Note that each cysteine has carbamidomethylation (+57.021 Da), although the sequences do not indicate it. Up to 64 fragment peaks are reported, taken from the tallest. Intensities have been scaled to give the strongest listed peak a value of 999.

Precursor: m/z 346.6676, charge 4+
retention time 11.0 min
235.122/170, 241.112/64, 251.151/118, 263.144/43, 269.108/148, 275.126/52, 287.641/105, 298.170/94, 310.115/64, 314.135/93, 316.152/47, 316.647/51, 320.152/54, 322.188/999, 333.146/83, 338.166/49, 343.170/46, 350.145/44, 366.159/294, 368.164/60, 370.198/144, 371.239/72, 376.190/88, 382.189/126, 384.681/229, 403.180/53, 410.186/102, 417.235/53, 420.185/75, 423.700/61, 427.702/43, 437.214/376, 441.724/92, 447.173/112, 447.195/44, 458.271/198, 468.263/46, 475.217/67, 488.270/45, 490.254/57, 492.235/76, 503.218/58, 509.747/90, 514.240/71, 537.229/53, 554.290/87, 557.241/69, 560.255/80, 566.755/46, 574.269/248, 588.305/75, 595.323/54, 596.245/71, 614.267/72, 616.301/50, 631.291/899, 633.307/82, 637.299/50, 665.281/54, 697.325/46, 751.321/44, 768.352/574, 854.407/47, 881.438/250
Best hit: HPMHLHGHDFR (99%)
Calculated monoisotopic mass: 1382.6415 Da
Precursor mass error: -0.1 ppm
Bonds covered: 8 of 10
Neutral mass: 1382.641 Da
Matched peaks: b2 at 235.12 | internal MH-CO at 241.11 | internal HL at 251.15 | internal MH at 269.11 | y4²⁺ at 287.64 | internal GHD at 310.12 | y5²⁺ at 316.15 | y2 at 322.19 | a3 at 338.17 | b3 at 366.16 | internal MHL at 382.19 | y6²⁺ at 384.68 | y3-NH3 at 420.19 | y3 at 437.21 | internal HGHD at 447.17 | b4 at 503.22 | y8²⁺ at 509.75 | y4-NH3 at 557.24 | y9-NH3²⁺ at 566.76 | y4 at 574.27 | a5 at 588.31 | y5-NH3 at 614.27 | b5 at 616.30 | y5 at 631.29 | y6-NH3 at 751.32 | y6 at 768.35 | y7 at 881.44

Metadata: Source species: Flavobacterium sp. F52. Whole-cell proteomics of Flavobacterium strains grown on xyloglucan versus glucose as sole carbon source to identify the machinery for xyloglucan utilisation. Triplicate cultures were compared by label-free quantification, revealing an induced polysaccharide utilisation locus (XyGUL). Recorded for this sample: strain: DSM2064 (UW101); material: whole cells; medium: minimal A medium with xyloglucan. Enzyme: trypsin. Instrument = Orbitrap Fusion.